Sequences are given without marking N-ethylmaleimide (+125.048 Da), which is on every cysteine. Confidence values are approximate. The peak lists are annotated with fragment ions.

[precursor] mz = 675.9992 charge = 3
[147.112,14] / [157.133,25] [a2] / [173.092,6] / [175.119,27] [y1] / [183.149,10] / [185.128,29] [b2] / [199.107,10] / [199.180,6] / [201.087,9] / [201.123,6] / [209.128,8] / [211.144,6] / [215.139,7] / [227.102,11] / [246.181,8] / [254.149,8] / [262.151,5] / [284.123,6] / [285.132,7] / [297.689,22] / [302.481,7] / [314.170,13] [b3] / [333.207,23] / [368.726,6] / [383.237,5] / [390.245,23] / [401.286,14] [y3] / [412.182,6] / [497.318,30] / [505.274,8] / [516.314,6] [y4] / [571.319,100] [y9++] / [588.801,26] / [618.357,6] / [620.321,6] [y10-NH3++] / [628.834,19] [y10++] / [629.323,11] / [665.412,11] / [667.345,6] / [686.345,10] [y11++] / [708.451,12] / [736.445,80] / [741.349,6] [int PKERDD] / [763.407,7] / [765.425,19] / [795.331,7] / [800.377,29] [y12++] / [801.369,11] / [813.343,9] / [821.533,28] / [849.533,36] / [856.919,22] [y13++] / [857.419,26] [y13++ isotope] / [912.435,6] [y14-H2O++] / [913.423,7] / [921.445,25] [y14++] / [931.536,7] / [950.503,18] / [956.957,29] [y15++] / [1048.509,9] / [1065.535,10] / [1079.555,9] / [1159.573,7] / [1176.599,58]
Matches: {"IAELCDDPKERDDILR": "99%"}
Monoisotopic mass: 2024.9837 Da; Mass error: -3.9 ppm; Bond coverage: 10 of 15; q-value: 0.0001; Taxon: Rattus norvegicus; Precursor neutral mass: 2024.976 Da

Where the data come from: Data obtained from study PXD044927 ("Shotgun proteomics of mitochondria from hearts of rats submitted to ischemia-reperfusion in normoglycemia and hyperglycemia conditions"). Species: Rattus norvegicus. Recorded for this sample: material: cardiac mitochondria; treatment: ex vivo ischemia-reperfusion; medium: hyperglycemic Krebs-Henseleit buffer. The enzyme used for digestion was trypsin. The instrument used was Q Exactive HF.